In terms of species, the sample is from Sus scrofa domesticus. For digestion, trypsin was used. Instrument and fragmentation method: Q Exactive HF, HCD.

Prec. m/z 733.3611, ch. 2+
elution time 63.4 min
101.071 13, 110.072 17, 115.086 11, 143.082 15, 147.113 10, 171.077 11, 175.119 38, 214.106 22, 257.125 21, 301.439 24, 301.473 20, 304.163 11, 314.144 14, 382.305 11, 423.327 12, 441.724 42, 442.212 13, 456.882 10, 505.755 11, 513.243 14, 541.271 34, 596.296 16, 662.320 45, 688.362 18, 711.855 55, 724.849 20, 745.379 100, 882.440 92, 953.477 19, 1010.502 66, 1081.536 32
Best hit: (carb)-VGGQAGAHGAEALER
Reliability: strong, 90%
Modified residues: carbamylation on the N-terminus | Molecular formula: C59H96N22O22 | Calculated mass: 1464.7070 Da | Precursor mass error: +0.5 ppm | Intensity explained: 78% | Cleavages seen: 10 of 14 | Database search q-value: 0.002 | Precursor neutral mass: 1464.708 Da | Stretches of unproven order: A10-L13
What each peak is:
m/z 175.119: y1 +R
m/z 304.163: y2 +E
m/z 688.362: y6
m/z 745.379: y7 +G
m/z 882.440: y8 +H
m/z 441.724: y8^2
m/z 953.477: y9 +A
m/z 1010.502: y10 +G
m/z 505.755: y10^2
m/z 1081.536: y11 +A
m/z 541.271: y11^2
m/z 662.320: y14^2 +GGQ
m/z 143.082: b1 +(carb)-V
m/z 257.125: b3 +GG
m/z 513.243: b6 +QAG
m/z 596.296: y12-H2O^2
m/z 115.086: a1
m/z 724.849: parent-NH3^2
m/z 314.144: internal-GGQA
m/z 101.071: imm(Q)
m/z 110.072: imm(H)